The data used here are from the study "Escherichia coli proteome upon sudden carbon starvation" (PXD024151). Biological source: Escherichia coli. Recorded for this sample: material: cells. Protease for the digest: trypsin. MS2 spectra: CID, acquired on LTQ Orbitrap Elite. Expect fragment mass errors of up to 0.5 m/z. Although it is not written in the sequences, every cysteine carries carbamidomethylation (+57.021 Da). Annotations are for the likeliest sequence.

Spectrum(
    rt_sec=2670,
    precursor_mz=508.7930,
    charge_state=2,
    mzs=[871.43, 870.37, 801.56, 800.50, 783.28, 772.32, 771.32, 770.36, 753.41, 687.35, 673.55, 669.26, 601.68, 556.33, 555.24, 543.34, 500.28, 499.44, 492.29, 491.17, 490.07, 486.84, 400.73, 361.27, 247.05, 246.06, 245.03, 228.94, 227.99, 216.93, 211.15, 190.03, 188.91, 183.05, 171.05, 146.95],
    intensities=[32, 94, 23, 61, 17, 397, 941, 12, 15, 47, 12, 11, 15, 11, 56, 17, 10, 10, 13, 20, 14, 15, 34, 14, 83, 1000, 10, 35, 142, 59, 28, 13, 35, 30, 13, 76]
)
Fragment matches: 146.95 [y1], 188.91 [a2], 216.93 [b2], 227.99 [y2-H2O], 246.06 [y2], 400.73 [y7²⁺], 687.35 [y6], 771.32 [b7], 772.32 [b7 13C], 800.50 [y7], 801.56 [y7 13C], 870.37 [b8], 871.43 [b8 13C]
Proposed peptide: SEIGRLDVK (firm, 99%)
Modifications: none
Calculated monoisotopic mass: 1015.5662 Da
Precursor mass error: +5.1 ppm
Bonds covered: 4 of 8
Observed mass: 1015.571 Da